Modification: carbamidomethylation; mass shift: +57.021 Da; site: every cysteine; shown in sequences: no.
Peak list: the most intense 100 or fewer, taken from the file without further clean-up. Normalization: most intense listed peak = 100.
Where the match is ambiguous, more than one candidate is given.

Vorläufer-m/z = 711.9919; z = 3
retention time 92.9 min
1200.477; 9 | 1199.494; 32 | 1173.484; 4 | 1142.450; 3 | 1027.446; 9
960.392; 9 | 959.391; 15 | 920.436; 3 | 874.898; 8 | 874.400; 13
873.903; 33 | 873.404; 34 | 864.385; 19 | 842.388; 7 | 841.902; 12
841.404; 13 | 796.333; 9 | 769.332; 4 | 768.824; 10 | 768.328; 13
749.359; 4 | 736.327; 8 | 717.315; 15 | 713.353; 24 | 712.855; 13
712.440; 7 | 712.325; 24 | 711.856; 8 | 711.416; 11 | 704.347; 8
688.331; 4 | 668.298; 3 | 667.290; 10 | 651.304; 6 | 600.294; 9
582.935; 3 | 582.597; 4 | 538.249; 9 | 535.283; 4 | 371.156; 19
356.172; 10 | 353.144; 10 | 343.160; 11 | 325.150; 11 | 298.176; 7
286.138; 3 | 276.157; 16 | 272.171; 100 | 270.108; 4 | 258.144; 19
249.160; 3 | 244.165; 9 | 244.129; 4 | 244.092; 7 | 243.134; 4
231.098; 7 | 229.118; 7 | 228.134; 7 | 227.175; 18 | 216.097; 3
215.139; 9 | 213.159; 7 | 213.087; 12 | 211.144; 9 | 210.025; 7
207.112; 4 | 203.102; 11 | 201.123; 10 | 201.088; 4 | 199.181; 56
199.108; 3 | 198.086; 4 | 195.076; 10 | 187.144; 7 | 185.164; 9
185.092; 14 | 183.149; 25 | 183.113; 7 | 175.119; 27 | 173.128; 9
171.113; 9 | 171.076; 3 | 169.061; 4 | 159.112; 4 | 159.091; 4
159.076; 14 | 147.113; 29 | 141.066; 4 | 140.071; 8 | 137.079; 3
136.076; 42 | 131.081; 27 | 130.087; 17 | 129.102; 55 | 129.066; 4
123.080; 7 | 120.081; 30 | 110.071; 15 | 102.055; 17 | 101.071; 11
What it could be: {"ETGTPISM[Oxidation]KDVYEEFDEK": "confident, 99%"}
PTMs: oxidation on M8; Monoisotopic mass: 2132.9460 Da; Precursor mass error: +3.7 ppm; Intensity explained: 42%; Protein: DNA polymerase alpha catalytic subunit (POLA1, P09884); Organism: Homo sapiens; Precursor neutral mass: 2132.954 Da
Assigned peaks: 129.102 (y1-H2O), 136.076 (Imm-Y), 873.404 (y14^2), 873.903 (y14^2+i), 120.081 (Imm-F), 147.113 (y1), 371.156 (b4-H2O), 864.385 (y14-H2O^2), 258.144 (y2-H2O), 102.055 (a1), 130.087 (y1-NH3), 276.157 (y2), 959.391 (y7), 874.400 (y14^2+2i), 768.328 (y12^2), 841.404 (y14-CH4SO^2), 841.902 (y14-CH4SO^2+i), 213.087 (b2-H2O), 203.102 (a2), 325.150 (y5-H2O^2), 768.824 (y12^2+i), 667.290 (y5), 960.392 (y7+i), 538.249 (y4), 796.333 (y6), 736.327 (y12-CH4SO^2), 874.898 (y14^2+3i), 298.176 (int(PIS)), 231.098 (b2), 651.304 (y10^2), 688.331 (int(PISM[Oxidation]KD)), 769.332 (y12^2+2i), 270.108 (b3-H2O), 1173.484 (y9), 137.079 (Imm-Y+i), 668.298 (y5+i)

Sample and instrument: The sample was taken from Homo sapiens. Sample conditions: strain: primary erythroid progenitor (CFU-E) cells; material: whole cell lysate; clinical group: healthy donor; treatment: unstimulated, growth factor deprived; method: label-free LC-MS/MS, Q Exactive. Digestion enzyme: trypsin. Fragmentation | HCD.